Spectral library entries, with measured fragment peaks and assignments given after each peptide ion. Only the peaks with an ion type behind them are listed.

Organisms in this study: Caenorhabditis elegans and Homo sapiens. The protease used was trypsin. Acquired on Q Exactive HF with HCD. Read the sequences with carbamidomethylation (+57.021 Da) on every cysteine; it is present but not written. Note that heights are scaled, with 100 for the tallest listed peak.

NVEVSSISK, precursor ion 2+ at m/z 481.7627
72.082/63 = Imm-V
84.045/14 = Imm-E-H2O
84.081/28 = Imm-K-NH3
86.097/100 = Imm-L/I
87.056/12 = a1
102.056/15 = Imm-E
129.103/46 = y1-H2O
130.087/16 = y1-NH3
147.113/32 = y1
186.124/66 = a2
214.119/16 = b2
234.145/17 = y2
343.161/5 = b3
521.296/12 = y5
620.357/9 = y6
731.388/6 = y7-H2O
749.404/15 = y7
ID confidence: confident, 99%

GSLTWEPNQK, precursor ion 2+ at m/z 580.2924
84.045/12 = Imm-E-H2O
84.081/28 = Imm-K-NH3
86.097/100 = Imm-L/I
87.056/5 = Imm-N
101.071/10 = Imm-Q
102.056/11 = Imm-E
129.103/38 = y1-H2O
130.087/17 = y1-NH3
145.061/6 = b2
147.113/31 = y1
159.092/9 = Imm-W
173.129/6 = internal SL-CO
187.144/14 = internal LT-CO
197.129/7 = internal LT-H2O
201.124/8 = internal SL
212.103/8 = internal PN
215.139/14 = internal LT
240.134/27 = b3-H2O
258.145/13 = b3
260.139/5 = internal TW-CO
275.172/9 = y2
288.134/10 = internal TW
340.162/14 = internal PNQ
341.181/5 = b4-H2O
359.195/9 = b4
372.189/5 = y3-NH3
389.215/7 = y3
469.245/10 = y4-NH3
486.268/61 = y4
597.299/11 = y5-H2O
615.307/9 = y5
801.391/11 = y6
902.439/11 = y7
ID confidence: confident, 99%

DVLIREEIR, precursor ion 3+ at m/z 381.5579
84.045/9 = Imm-E-H2O
86.097/95 = Imm-L/I
88.040/7 = a1
102.056/6 = Imm-E
112.088/7 = Imm-R-NH3
158.092/6 = y1-NH3
175.119/40 = y1
187.108/100 = a2
215.103/12 = b2
288.203/31 = y2
351.698/7 = y5++
399.236/3 = y3-H2O
408.241/32 = y6++
417.246/3 = y3
456.271/4 = y7-NH3++
464.783/96 = y7++
528.275/6 = y4-H2O
685.363/8 = y5-NH3
798.444/5 = y6-NH3
ID confidence: confident, 99%